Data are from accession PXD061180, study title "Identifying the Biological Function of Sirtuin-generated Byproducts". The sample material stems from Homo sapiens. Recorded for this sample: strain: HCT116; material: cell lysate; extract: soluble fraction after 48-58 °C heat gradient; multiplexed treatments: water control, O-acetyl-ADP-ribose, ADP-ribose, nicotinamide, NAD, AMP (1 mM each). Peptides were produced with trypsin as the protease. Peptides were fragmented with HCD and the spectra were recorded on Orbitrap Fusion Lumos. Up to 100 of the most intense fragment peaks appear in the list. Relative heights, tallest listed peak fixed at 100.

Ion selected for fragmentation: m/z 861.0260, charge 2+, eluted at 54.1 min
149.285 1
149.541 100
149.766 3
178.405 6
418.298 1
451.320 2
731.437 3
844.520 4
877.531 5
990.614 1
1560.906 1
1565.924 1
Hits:
  [TMTpro]-INAQLPLTDK[TMTpro] (90%)
Modified residues: a TMTpro tag on the N-terminus and a TMTpro tag on K10; Formula: C65[13C]14H135N15[15N]4O22; Error: -0.3 ppm; Matched intensity: 13%; Backbone bonds with an ion: 4 of 9; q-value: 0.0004; Observed mass: 1720.037 Da; Residues whose order the peaks leave open: N2-Q4, P6-D9
Ions assigned:
y5: 877.531
b5: 844.520
b4: 731.437
y1: 451.320
b1: 418.298
y6: 990.614